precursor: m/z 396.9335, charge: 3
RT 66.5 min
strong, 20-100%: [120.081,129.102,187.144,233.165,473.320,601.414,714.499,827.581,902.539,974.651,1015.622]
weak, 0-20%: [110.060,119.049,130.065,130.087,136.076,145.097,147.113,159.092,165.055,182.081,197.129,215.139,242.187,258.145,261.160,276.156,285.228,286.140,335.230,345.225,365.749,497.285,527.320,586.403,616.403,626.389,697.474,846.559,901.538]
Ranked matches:
1. TIFIIKGLRK - 0.99
Modifications: none
Monoisotopic mass: 1187.7754 Da
Explained intensity: 67%
Backbone bonds with an ion: 6 of 9
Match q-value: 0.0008
From protein: HLA class II histocompatibility antigen, DR alpha chain (HLA-DRA, P01903)
Species: Homo sapiens
Residues the ladder does not order: T1-I2, G7-R9
Ion assignments:
187.144,a2
974.651,y8
714.499,y6
233.165,internal IF-CO
129.102,y1-H2O
601.414,y5
473.320,y4
827.581,y7
120.081,imm F
261.160,internal IF
147.113,y1
130.087,y1-NH3
215.139,b2
242.187,internal IK
197.129,b2-H2O
697.474,y6-NH3

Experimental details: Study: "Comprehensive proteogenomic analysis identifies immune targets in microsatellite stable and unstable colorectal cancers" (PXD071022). Taxonomy: Homo sapiens. Sample details: material: primary tumor tissue (colon); clinical group: colorectal adenocarcinoma; extract: HLA class I peptides (W6/32 immunoprecipitation). Digestion enzyme: none used. The mass spectrometer used for acquisition was Orbitrap Ascend.